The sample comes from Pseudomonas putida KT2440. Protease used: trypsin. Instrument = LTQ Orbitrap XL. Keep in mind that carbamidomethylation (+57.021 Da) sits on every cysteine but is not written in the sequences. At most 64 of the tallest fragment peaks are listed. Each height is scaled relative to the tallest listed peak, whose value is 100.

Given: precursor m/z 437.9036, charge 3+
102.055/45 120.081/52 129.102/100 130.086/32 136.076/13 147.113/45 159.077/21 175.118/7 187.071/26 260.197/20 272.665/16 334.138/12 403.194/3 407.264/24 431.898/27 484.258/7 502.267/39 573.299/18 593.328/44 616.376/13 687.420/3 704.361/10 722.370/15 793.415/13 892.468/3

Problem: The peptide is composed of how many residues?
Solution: 11 amino acid residues.

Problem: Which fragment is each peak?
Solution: 102.055 immonium E | 120.081 immonium F | 129.102 y1-H2O | 130.086 y1-NH3 | 136.076 immonium Y | 147.113 y1 | 159.077 int. EG-CO | 187.071 int. EG | 260.197 y2 | 334.138 int. GEF | 403.194 b3-NH3 | 407.264 y3 | 431.898 p-H2O(3+) | 502.267 b4-NH3 | 573.299 b5-NH3 | 593.328 y5 | 704.361 y6-H2O | 722.370 y6 | 892.468 y8

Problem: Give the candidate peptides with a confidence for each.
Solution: QYKVAEGEFLK (confidence 0.99)

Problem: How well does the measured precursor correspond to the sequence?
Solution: A theoretical m/z of 437.9030 puts the error at +1.5 ppm.

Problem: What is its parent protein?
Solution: Large ribosomal subunit protein bL21 (rplU, Q88Q10), residues 12 to 22.

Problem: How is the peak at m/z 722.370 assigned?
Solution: The signal at m/z 722.370 is annotated y6: the last 6 residues (EGEFLK), charge 1+.

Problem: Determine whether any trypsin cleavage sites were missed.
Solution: Cleavage was missed after K3, for a total of 1.